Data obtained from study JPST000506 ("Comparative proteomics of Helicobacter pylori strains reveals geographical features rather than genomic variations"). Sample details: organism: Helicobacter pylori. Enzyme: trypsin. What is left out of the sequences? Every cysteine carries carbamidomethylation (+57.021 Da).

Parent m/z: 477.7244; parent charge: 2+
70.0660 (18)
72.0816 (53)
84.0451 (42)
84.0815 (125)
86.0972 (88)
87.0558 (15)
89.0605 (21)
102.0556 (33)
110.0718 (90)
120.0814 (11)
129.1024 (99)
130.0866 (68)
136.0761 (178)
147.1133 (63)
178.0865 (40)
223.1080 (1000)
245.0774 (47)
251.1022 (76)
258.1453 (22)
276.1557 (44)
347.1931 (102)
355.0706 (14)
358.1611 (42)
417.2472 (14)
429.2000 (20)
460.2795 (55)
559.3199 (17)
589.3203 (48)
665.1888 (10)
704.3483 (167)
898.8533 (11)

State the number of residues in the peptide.
The peptide is 8 residues long.

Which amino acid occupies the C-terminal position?
Lysine, K.

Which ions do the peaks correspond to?
147.1133  y1
276.1557  y2
347.1931  y3
460.2795  y4
589.3203  y5
704.3483  y6
251.1022  b2
129.1024  y1-H2O
130.0866  y1-NH3
258.1453  y2-H2O
223.1080  a2
245.0774  int DE
358.1611  int DEI
429.2000  int DEIA
84.0451  E-H2O immonium
84.0815  K-NH3 immonium
86.0972  L/I immonium
102.0556  E immonium
136.0761  Y immonium

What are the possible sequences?
SYDEIAEK [99%]

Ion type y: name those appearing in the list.
y1, y2, y3, y4, y5 and y6.

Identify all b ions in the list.
b2.

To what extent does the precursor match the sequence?
From the calculated m/z, 477.7244, an error of +0.1 ppm follows.